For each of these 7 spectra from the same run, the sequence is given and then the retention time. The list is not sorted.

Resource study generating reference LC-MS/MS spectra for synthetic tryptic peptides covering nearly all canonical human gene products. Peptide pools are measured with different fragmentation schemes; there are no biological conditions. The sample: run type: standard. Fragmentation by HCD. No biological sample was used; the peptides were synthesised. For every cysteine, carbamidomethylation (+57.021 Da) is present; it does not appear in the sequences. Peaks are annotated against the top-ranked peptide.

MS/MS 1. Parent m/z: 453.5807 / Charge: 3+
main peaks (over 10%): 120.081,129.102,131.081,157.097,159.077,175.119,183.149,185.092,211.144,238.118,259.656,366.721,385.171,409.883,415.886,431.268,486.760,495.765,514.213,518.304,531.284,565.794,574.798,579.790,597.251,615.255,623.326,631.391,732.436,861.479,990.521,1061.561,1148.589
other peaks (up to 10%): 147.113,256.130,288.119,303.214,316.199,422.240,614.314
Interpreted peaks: 175.119 is y1+ +R; 303.214 is y2+ +K; 431.268 is y3+ +Q; 518.304 is y4+ +S; 259.656 is y4++; 631.391 is y5+ +L; 316.199 is y5++; 732.436 is y6+ +T; 366.721 is y6++; 861.479 is y7+ +E; 990.521 is y8+ +E; 495.765 is y8++; 1061.561 is y9+ +A; 531.284 is y9++; 1148.589 is y10+ +S; 574.798 is y10++; 623.326 is y11++ +P; 415.886 is y11+++; 211.144 is b2+ +LP; 422.240 is y7-H2O++; 486.760 is y8-H2O++; 565.794 is y10-H2O++; 614.314 is y11-H2O++; 183.149 is a2+; 131.081 is int. SA-CO; 157.097 is int. PS-CO; 159.077 is int. SA; 185.092 is int. PS; 238.118 is int. PSA-H2O; 256.130 is int. PSA; 288.119 is int. SAE; 385.171 is int. PSAE; 514.213 is int. PSAEE
Candidate: LPSAEETLSQKR (prob. 0.99)
RT (min): 23.4

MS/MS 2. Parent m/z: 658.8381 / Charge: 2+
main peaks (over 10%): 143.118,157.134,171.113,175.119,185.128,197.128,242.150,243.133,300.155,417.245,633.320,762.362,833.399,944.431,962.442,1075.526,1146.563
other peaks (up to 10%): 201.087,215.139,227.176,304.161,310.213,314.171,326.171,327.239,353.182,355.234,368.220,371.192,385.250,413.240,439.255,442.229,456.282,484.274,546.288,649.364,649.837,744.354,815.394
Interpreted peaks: 175.119 is y1+ +R; 304.161 is y2+ +E; 417.245 is y3+ +L; 546.288 is y4+ +E; 633.320 is y5+ +S; 762.362 is y6+ +E; 833.399 is y7+ +A; 962.442 is y8+ +E; 1075.526 is y9+ +L; 1146.563 is y10+ +A; 171.113 is b2+ +GL; 242.150 is b3+ +A; 355.234 is b4+ +L; 484.274 is b5+ +E; 744.354 is y6-H2O+; 815.394 is y7-H2O+; 944.431 is y8-H2O+; 143.118 is a2+; 327.239 is a4+; 456.282 is a5+; 649.837 is precursor-H2O++; 157.134 is int. LA-CO; 185.128 is int. LA; 201.087 is int. EA; 215.139 is int. LE-CO; 243.133 is int. LE; 314.171 is int. ALE
Candidate: GLALEAESELER (prob. 0.99)
RT (min): 37.2

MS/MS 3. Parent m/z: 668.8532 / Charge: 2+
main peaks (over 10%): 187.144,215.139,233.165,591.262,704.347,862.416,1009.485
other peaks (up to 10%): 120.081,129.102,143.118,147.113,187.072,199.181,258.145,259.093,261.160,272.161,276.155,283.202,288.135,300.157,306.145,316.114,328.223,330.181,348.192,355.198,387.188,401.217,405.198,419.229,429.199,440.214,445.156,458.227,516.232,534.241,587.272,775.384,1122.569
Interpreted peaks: 147.113 is y1+ +K; 276.155 is y2+ +E; 405.198 is y3+ +E; 534.241 is y4+ +E; 591.262 is y5+ +G; 704.347 is y6+ +L; 775.384 is y7+ +A; 862.416 is y8+ +S; 1009.485 is y9+ +F; 1122.569 is y10+ +L; 215.139 is b2+ +TL; 328.223 is b3+ +L; 129.102 is y1-H2O+; 258.145 is y2-H2O+; 387.188 is y3-H2O+; 516.232 is y4-H2O+; 187.144 is a2+; 187.072 is int. GE; 233.165 is int. LF-CO; 259.093 is int. EE; 261.160 is int. LF; 272.161 is int. SAL; 288.135 is int. FSA-H2O; 300.157 is int. LGE; 306.145 is int. FSA; 316.114 is int. GEE; 330.181 is int. LFS-H2O; 348.192 is int. LFS; 419.229 is int. LFSA; 429.199 is int. LGEE; 445.156 is int. GEEE; 120.081 is imm(F)
Candidate: TLLFSALGEEEK (prob. 0.99)
RT (min): 44.9

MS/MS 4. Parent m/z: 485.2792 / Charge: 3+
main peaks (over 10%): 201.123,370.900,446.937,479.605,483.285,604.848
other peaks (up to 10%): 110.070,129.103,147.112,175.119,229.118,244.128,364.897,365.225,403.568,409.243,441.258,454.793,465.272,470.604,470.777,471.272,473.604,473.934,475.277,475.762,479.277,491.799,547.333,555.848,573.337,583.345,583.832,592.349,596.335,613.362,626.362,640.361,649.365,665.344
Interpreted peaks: 175.119 is y1+ +R; 573.337 is y5+; 365.225 is y6++ +R; 491.799 is y8++ +PR; 555.848 is y9++ +K; 370.900 is y9+++; 613.362 is y10++ +D; 409.243 is y10+++; 446.937 is y11+++ +L; 229.118 is b2+ +DL; 441.258 is b7++; 640.361 is b11++; 483.285 is y8-NH3++; 547.333 is y9-NH3++; 604.848 is y10-NH3++; 475.762 is b8-H2O++; 201.123 is a2+; 479.277 is precursor-H2O+++; 479.605 is precursor-NH3+++
Candidate: DLDKPRRSPTLR (prob. 0.99)
RT (min): 15.3

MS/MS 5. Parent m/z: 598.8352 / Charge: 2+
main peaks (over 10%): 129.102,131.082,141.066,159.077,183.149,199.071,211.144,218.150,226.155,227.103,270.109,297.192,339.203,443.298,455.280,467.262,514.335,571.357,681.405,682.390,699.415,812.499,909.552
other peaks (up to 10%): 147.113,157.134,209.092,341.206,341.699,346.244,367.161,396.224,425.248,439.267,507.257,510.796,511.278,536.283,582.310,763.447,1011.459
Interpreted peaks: 147.113 is y1+ +K; 218.150 is y2+ +A; 346.244 is y3+ +K; 443.298 is y4+ +P; 514.335 is y5+ +A; 571.357 is y6+ +G; 699.415 is y7+ +Q; 812.499 is y8+ +I; 909.552 is y9+ +P; 455.280 is y9++; 159.077 is b2+ +AS; 129.102 is y1-H2O+; 682.390 is y7-NH3+; 341.699 is y7-NH3++; 510.796 is y10-H2O++; 141.066 is b2-H2O+; 270.109 is b3-H2O+; 367.161 is b4-H2O+; 131.082 is a2+; 183.149 is int. PI-CO; 209.092 is int. EP-H2O; 211.144 is int. PI; 226.155 is int. PK; 227.103 is int. EP; 297.192 is int. APK; 339.203 is int. PIQ; 396.224 is int. PIQG; 467.262 is int. PIQGA
Candidate: ASEPIQGAPKAK (prob. 0.99)
RT (min): 14.7

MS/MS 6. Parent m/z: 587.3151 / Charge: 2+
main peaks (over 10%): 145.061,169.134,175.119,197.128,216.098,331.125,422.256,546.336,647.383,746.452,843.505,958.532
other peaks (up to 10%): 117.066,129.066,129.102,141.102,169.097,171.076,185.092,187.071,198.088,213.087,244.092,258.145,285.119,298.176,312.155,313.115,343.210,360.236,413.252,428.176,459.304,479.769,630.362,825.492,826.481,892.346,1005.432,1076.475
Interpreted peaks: 175.119 is y1+ +R; 360.236 is y3+ +GK; 459.304 is y4+ +V; 546.336 is y5+ +S; 647.383 is y6+ +T; 746.452 is y7+ +V; 843.505 is y8+ +P; 422.256 is y8++; 958.532 is y9+ +D; 479.769 is y9++; 145.061 is b2+ +SG; 216.098 is b3+ +A; 331.125 is b4+ +D; 428.176 is b5+ +P; 343.210 is y3-NH3+; 630.362 is y6-NH3+; 825.492 is y8-H2O+; 826.481 is y8-NH3+; 413.252 is y8-H2O++; 198.088 is b3-H2O+; 313.115 is b4-H2O+; 117.066 is a2+; 129.066 is int. GA; 169.134 is int. PV-CO; 185.092 is int. DP-CO; 187.071 is int. AD; 197.128 is int. PV; 213.087 is int. DP; 244.092 is int. GAD; 298.176 is int. PVT; 312.155 is int. DPV
Candidate: SGADPVTSVGKR (prob. 0.99)
RT (min): 17.3

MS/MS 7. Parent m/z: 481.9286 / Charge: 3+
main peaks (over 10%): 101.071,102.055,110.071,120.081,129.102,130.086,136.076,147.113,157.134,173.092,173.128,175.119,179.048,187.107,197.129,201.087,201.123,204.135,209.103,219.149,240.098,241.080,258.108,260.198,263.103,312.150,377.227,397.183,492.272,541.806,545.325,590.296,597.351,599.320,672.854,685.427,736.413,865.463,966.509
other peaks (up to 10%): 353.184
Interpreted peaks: 175.119 is y1+ +R; 597.351 is y5+; 377.227 is y6++ +R; 492.272 is y8++ +TE; 541.806 is y9++ +V; 599.320 is y10++ +D; 672.854 is y11++ +F; 865.463 is y7-NH3+; 966.509 is y8-NH3+; 219.149 is a2+; 173.092 is int. TA; 173.128 is int. VT-CO; 201.123 is int. VT; 263.103 is int. FD; 102.055 is imm(E); 110.071 is imm(H); 120.081 is imm(F)
Candidate: VFDVTERTALHR (prob. 0.99)
RT (min): 26.6